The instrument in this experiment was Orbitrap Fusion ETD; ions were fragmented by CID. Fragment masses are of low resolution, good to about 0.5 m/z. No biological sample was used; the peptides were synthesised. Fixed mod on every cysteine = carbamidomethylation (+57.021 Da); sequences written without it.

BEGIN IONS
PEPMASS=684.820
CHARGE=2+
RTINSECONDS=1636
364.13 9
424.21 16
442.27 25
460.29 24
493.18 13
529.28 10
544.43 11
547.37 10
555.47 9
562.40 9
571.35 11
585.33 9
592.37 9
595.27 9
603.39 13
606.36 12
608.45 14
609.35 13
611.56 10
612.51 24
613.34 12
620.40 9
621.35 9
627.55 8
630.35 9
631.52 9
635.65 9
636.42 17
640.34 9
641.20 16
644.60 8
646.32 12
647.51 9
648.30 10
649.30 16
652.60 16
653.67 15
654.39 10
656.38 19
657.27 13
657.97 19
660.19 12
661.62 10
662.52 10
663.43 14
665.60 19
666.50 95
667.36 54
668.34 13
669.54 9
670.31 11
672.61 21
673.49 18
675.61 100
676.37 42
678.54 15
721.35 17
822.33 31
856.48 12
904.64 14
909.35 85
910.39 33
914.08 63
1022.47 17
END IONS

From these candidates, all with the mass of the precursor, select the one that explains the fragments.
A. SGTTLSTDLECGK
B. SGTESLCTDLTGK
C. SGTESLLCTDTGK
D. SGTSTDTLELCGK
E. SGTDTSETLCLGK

Answer A: SGTTLSTDLECGK. Ion matches (b and y): 13 for A, 3 for B, 3 for C, 5 for D and 4 for E.

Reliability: 99%
Fragment matches: prec-H2O++ (675.61) | y8+ (909.35) | y8+ 13C (910.39) | y7+ (822.33) | b5-H2O+ (442.27) | b5+ (460.29) | y6+ (721.35) | y9+ (1022.47) | y4+ (493.18) | y5+ (606.36) | b7+ (648.30) | b6-H2O+ (529.28) | b7-H2O+ (630.35) | y10++ (562.40) | y3+ (364.13)